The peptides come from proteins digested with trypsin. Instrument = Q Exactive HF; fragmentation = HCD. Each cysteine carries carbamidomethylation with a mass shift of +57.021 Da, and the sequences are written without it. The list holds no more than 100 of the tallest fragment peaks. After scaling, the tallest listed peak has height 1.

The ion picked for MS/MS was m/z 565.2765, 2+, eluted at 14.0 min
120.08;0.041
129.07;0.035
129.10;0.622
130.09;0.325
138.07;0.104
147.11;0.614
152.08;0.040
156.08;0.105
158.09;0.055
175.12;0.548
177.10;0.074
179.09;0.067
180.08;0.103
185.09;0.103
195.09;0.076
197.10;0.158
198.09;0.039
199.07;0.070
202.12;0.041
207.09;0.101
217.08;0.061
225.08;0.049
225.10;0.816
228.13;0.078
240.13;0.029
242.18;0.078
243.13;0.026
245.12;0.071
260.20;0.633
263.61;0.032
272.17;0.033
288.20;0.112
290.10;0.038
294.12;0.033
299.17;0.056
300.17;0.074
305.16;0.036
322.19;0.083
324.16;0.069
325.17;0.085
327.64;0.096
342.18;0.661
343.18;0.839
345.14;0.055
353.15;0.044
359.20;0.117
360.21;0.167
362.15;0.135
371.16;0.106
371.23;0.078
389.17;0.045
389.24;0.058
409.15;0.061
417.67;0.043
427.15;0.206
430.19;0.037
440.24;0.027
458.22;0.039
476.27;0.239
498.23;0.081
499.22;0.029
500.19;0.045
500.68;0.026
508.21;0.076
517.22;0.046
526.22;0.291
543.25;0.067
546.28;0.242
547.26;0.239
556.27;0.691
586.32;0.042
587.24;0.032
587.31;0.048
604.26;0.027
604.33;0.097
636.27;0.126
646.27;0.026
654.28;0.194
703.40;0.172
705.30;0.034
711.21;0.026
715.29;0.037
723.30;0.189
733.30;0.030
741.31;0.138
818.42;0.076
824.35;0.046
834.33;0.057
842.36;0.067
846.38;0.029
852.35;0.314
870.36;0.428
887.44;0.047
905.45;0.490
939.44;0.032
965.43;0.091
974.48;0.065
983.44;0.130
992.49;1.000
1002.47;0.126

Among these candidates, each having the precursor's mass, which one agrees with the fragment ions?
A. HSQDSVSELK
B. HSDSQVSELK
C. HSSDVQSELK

C (HSSDVQSELK). b and y ions matched to peaks: 13 for A, 15 for B and 19 for C.

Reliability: near certain
Explained peaks: 129.10: y1-H2O+, 130.09: y1-NH3+, 147.11: y1+, 197.10: a2+, 199.07: int. SE-H2O, 207.09: b2-H2O+, 217.08: int. SE, 225.10: b2+, 228.13: int. VQ, 242.18: y2-H2O+, 243.13: int. EL, 260.20: y2+, 263.61: b5++, 290.10: int. SSD, 294.12: b3-H2O+, 327.64: b6++, 345.14: int. QSE, 362.15: b7-H2O++, 371.16: b7++, 371.23: y3-H2O+, 389.17: int. SSDV, 389.24: y3+, 409.15: b4-H2O+, 427.15: b4+, 430.19: int. SDVQ, 458.22: int. QSEL, 476.27: y4+, 498.23: a5+, 508.21: b5-H2O+, 526.22: b5+, 556.27: prec-H2O++, 586.32: y5-H2O+, 587.31: y5-NH3+, 604.33: y5+, 636.27: b6-H2O+, 654.28: b6+, 703.40: y6+, 723.30: b7-H2O+, 741.31: b7+, 818.42: y7+, 842.36: a8+, 852.35: b8-H2O+, 870.36: b8+, 887.44: y8-H2O+, 905.45: y8+, 965.43: b9-H2O+, 974.48: y9-H2O+, 983.44: b9+, 992.49: y9+